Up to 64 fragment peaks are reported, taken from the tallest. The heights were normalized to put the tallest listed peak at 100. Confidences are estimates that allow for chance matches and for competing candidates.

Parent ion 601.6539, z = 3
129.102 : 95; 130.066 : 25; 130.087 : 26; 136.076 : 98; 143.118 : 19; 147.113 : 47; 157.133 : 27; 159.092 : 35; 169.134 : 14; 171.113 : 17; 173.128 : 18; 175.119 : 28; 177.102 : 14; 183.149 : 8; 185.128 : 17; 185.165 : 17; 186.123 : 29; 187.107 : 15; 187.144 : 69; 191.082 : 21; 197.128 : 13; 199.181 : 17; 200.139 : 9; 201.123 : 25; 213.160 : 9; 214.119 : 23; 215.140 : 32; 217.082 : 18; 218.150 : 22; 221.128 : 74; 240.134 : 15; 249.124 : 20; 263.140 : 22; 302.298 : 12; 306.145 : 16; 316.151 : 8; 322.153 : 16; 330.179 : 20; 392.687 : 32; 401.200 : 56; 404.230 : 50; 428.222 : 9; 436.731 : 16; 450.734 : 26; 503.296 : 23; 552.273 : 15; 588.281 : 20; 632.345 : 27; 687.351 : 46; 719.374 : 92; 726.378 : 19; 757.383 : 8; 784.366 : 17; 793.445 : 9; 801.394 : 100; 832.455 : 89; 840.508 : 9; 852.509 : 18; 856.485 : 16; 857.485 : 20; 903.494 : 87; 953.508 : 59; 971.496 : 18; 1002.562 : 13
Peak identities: 147.113 (y1 +K), 218.150 (y2 +A), 404.230 (y3 +W), 503.296 (y4 +V), 632.345 (y5 +E), 719.374 (y6 +S), 832.455 (y7 +L), 903.494 (y8 +A), 1002.562 (y9 +V), 588.281 (b5), 687.351 (b6 +V), 801.394 (b7 +N), 401.200 (b7(2+)), 450.734 (b8(2+) +V), 971.496 (b9 +A), 129.102 (y1-18), 130.087 (y1-17), 200.139 (y2-18), 201.123 (y2-17), 784.366 (b7-17), 392.687 (b7-17(2+)), 143.118 (int LG-28), 157.133 (int AL-28), 171.113 (int LG), 185.128 (int AL), 186.123 (int VN-28), 214.119 (int VN), 217.082 (int SE), 316.151 (int SEV), 159.092 (imm. W)
Match: C(cam)KELGVNVALSEVWAK [confident]
Chemical formula: C80H131N21O24S
Theoretical neutral mass: 1801.9397 Da
Precursor mass error: +0.1 ppm
Intensity explained: 58%
Observed mass: 1801.940 Da

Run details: Peptides were generated by digestion with trypsin.